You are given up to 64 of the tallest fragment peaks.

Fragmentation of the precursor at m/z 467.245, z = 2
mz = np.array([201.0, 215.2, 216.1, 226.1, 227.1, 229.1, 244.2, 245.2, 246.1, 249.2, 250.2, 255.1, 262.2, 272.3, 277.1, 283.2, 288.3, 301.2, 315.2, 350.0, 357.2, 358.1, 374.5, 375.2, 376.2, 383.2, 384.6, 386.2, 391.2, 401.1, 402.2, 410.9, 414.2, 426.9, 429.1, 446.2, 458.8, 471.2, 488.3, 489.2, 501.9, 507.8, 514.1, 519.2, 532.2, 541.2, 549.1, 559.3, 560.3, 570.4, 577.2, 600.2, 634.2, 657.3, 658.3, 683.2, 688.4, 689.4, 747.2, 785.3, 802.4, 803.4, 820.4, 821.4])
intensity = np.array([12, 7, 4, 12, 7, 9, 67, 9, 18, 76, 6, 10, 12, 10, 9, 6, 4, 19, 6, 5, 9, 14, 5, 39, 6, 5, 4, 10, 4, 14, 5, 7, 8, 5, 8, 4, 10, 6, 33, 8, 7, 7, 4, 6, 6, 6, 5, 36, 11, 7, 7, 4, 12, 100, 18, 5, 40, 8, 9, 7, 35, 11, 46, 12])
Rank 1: MNEAILSR, good or MNSLLNNK, speculative
More than one sequence is compatible with the scan.
Mods: none
Calculated monoisotopic mass: 932.4750 Da
Explained intensity: 32%
Species: Bacillus subtilis
Residues whose order the peaks leave open: E3-A4, S7-R8
Ions assigned (best match): 229.1: b2-NH3, 246.1: b2, 262.2: y2, 357.2: y3-H2O or b3-H2O, 358.1: b3-NH3, 375.2: y3, 376.2: y3 iso1, 429.1: b4-NH3, 446.2: b4, 488.3: y4, 489.2: y4 iso1, 541.2: b5-H2O, 559.3: y5 or b5, 688.4: y6, 689.4: y6 iso1, 802.4: y7, 803.4: y7 iso1

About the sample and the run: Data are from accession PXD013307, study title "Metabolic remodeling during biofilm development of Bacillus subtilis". The sample was taken from Bacillus subtilis subsp. subtilis NCIB 3610 = ATCC 6051 = DSM 10. Experimental condition: strain: NCIB 3610; material: pellicle biofilm cells; time: 28 h. Enzyme used for proteolysis: trypsin. These are HCD spectra. Fragment masses are of low resolution, good to about 0.5 m/z.